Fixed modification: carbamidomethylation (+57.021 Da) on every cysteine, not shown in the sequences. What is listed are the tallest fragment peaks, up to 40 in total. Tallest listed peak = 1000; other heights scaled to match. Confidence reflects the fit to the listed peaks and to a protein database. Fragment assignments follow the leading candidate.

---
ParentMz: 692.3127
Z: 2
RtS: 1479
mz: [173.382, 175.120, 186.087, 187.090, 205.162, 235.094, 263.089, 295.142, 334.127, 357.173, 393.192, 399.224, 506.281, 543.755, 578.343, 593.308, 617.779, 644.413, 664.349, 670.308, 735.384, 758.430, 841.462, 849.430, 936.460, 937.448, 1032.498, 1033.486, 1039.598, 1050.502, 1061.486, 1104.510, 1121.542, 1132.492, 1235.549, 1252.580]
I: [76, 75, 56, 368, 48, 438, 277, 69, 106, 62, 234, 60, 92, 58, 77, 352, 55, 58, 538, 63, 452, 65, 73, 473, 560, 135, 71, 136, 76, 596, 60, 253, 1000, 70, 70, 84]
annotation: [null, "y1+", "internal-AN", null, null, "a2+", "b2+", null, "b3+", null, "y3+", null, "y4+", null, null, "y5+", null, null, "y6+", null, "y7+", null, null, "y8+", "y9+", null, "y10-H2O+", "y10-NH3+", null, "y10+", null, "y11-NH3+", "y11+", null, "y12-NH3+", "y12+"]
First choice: MMANSNAASISMR (firm)
Molecular formula: C53H94N18O19S3; Monoisotopic mass: 1382.6105 Da; Mass error: +0.3 ppm; Explained intensity: 80%; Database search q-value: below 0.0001; Species: Ferrimicrobium acidiphilum; Neutral mass: 1382.611 Da

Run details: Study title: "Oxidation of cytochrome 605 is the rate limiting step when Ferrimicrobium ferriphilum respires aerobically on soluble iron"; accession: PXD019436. Sample species: Ferrimicrobium acidiphilum DSM 19497. Sample conditions: strain: DSM 19497; material: cells. Cleaved with trypsin. Acquisition: HCD on Orbitrap Fusion.